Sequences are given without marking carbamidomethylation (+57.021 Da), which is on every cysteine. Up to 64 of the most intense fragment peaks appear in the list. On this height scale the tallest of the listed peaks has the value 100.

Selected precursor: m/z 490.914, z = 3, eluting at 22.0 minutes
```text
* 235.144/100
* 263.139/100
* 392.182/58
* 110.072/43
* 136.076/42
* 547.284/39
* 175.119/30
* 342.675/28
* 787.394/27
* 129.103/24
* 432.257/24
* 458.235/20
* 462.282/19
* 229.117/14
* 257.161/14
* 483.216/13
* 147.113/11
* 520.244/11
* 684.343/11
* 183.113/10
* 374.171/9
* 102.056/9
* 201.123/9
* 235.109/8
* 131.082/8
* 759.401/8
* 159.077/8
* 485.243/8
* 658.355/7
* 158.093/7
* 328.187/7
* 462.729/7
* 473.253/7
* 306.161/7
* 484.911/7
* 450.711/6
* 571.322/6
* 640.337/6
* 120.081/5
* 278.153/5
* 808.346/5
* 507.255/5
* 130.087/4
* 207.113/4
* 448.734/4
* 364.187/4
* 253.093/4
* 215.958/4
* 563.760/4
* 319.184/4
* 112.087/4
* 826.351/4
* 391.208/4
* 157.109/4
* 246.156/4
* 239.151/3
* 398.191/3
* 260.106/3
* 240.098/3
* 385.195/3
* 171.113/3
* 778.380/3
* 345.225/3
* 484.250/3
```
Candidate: VRSDISEHDSVAR - firm
Mods: none
Calculated mass: 1469.7223 Da
Explained intensity: 39%
Backbone bonds with an ion: 9 of 12
Protein match: Mercuric reductase (Esi_0006_0185, D8LQL6)
Protein positions: 177-189
Protein's organism: Ectocarpus siliculosus
Neutral mass: 1469.720 Da
Peak assignments: imm(H) at 110.072; y5+ at 547.284; y1+ at 175.119; y6++ at 342.675; b7+ at 787.394; y4+ at 432.257; b4+ at 458.235; b9++ at 520.244; y6+ at 684.343; imm(E) at 102.056; a7+ at 759.401; prec-NH3+++ at 485.243; b6+ at 658.355; y1-NH3+ at 158.093; b8++ at 462.729; prec-H2O+++ at 484.911; y8++ at 450.711; b5+ at 571.322; b6-H2O+ at 640.337; y9++ at 507.255; b10++ at 563.760; imm(R-NH3) at 112.087; y1-H2O+ at 157.109; y2+ at 246.156; b2-NH3+ at 239.151; y7-H2O++ at 398.191; b7-H2O++ at 385.195; y3+ at 345.225

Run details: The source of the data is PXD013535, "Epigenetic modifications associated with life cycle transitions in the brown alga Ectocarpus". The sample is from Ectocarpus siliculosus. The sample: strain: Ec32; material: histones from isolated nuclei; extract: acid-extracted histones, SDS-PAGE gel band, protease digest. The protease here was trypsin. Fragmentation was carried out by HCD, with Q Exactive HF-X as the instrument.